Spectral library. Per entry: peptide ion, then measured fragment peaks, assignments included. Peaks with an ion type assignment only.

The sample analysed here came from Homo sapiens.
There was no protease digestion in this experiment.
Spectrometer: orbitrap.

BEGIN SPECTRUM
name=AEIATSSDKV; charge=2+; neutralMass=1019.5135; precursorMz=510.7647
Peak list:
74.061   5 [imm. T]
84.045   6 [imm. E-H2O]
84.082   20 [imm. K-NH3]
86.097   85 [imm. L/I]
102.056   21 [imm. E]
118.087   10 [y1]
157.134   8 [IA-CO internal]
173.093   72 [a2]
185.129   10 [IA internal]
201.087   100 [b2]
244.129   8 [DK internal]
246.182   16 [y2]
286.177   6 [a3]
313.152   3 [SDK-H2O internal]
314.172   20 [b3]
331.161   3 [SDK internal]
361.208   6 [y3]
391.145   6 [TSSD internal]
401.719   9 [y8-H2O^2]
448.241   9 [y4]
535.274   21 [y5]
618.308   3 [y6-H2O]
636.322   51 [y6]
689.352   16 [y7-H2O]
707.359   72 [y7]
802.434   7 [y8-H2O]
820.442   49 [y8]
END SPECTRUM
Posterior probability: 0.99

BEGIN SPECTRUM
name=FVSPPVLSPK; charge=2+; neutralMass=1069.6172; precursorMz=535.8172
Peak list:
84.082   4 [imm. K-NH3]
86.097   28 [imm. L/I]
120.081   82 [imm. F]
129.103   6 [y1-H2O]
147.114   3 [y1]
157.098   15 [SP-CO internal]
167.082   2 [SP-H2O internal]
173.129   3 [LS-CO internal]
185.093   13 [SP internal]
187.108   5 [VS internal]
197.129   4 [PV internal]
201.124   5 [LS internal]
219.150   100 [a2]
244.165   8 [y2]
247.144   32 [b2]
264.135   3 [SPP-H2O internal]
282.145   2 [SPP internal]
294.182   5 [PPV internal]
331.198   12 [y3]
334.176   7 [b3]
381.213   4 [VSPP internal]
407.264   3 [PPVL internal]
412.748   3 [y8^2]
444.284   7 [y4]
494.298   16 [PPVLS internal]
640.403   50 [y6]
719.448   2 [y7-H2O]
737.453   86 [y7]
806.475   13 [y8-H2O]
824.490   87 [y8]
923.553   4 [y9]
END SPECTRUM
Posterior probability: 0.99

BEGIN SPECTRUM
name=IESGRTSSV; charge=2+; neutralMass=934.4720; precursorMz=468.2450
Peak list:
72.082   6 [imm. V]
84.045   1 [imm. E-H2O]
86.097   79 [imm. L/I]
102.056   4 [imm. E]
118.087   3 [y1]
205.119   3 [y2]
215.140   37 [a2]
243.135   17 [b2]
606.320   5 [y6]
675.343   3 [y7-H2O]
693.355   100 [y7]
804.390   11 [y8-H2O]
822.396   42 [y8]
END SPECTRUM
Posterior probability: 0.99

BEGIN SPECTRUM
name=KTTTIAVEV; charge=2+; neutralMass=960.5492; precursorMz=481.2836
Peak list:
72.081   100 [imm. V]
74.061   3 [imm. T]
84.045   14 [imm. E-H2O]
84.081   21 [imm. K-NH3]
86.097   54 [imm. L/I]
102.056   45 [imm. E]
118.087   58 [y1]
143.118   5 [AV-CO internal]
157.134   3 [IA-CO internal]
171.113   6 [AV internal]
185.129   3 [IA internal]
229.119   84 [y2-H2O]
247.129   8 [y2]
387.223   3 [TTIA internal]
399.225   3 [y4-H2O]
517.339   5 [a5]
527.320   6 [b5-H2O]
545.332   14 [b5]
588.370   4 [a6]
598.358   14 [b6-H2O]
616.368   42 [b6]
687.446   7 [a7]
697.428   8 [b7-H2O]
715.436   30 [b7]
826.473   3 [b8-H2O]
844.488   8 [b8]
END SPECTRUM
Posterior probability: 0.99